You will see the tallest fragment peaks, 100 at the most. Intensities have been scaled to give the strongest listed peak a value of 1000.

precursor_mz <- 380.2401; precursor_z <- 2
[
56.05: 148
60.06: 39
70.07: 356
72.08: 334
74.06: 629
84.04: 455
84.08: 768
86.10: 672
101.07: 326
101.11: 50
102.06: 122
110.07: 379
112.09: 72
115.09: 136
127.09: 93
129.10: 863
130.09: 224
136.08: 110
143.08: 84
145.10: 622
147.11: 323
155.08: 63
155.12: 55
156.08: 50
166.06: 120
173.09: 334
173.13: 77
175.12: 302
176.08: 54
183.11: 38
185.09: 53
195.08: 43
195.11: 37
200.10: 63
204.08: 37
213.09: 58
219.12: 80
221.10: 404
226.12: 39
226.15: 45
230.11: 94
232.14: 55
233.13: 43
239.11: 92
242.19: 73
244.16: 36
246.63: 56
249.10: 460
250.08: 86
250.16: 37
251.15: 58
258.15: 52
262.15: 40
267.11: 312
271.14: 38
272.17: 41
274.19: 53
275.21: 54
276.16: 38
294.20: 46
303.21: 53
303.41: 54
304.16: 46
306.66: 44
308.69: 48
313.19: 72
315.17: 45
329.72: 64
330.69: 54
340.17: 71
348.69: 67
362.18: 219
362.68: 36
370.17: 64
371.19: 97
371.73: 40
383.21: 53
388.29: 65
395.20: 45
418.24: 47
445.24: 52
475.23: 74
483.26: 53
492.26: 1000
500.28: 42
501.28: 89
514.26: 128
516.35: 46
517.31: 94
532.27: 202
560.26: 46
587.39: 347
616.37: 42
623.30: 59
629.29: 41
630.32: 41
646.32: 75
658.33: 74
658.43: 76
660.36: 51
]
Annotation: 147.11: y1, 275.21: y2, 388.29: y3, 516.35: y4, 587.39: y5, 294.20: y5++, 658.43: y6, 329.72: y6++, 173.09: b2, 129.10: y1-H2O, 130.09: y1-NH3, 155.08: b2-H2O, 226.12: b3-H2O, 74.06: a1, 145.10: a2, 371.73: p-NH3++, 271.14: int. AAQ, 313.19: int. AQL, 84.04: Q-NH3 immonium, 84.08: K-NH3 immonium, 86.10: L/I immonium, 101.07: Q immonium, 101.11: K immonium
Potential peptides:
1. TAAQLKK (confidence 99%)
Chemical formula: C33H62N10O10
Precursor mass error: +0.8 ppm
Matched intensity: 43%
Protein match: Valine--tRNA ligase (VARS1, P26640)
Protein positions: 230-236
Organism: Homo sapiens
Observed mass: 758.466 Da
Order not shown by the fragments: none

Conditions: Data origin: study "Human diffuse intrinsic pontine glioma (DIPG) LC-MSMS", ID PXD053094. The sample originates from Homo sapiens. The sample: material: anti-Flag immunoprecipitate from whole-cell lysate; extract: Flag affinity pull-down, SDS-PAGE gel bands. Digestion protease: trypsin. The instrument was Q Exactive HF, and the fragmentation method was HCD.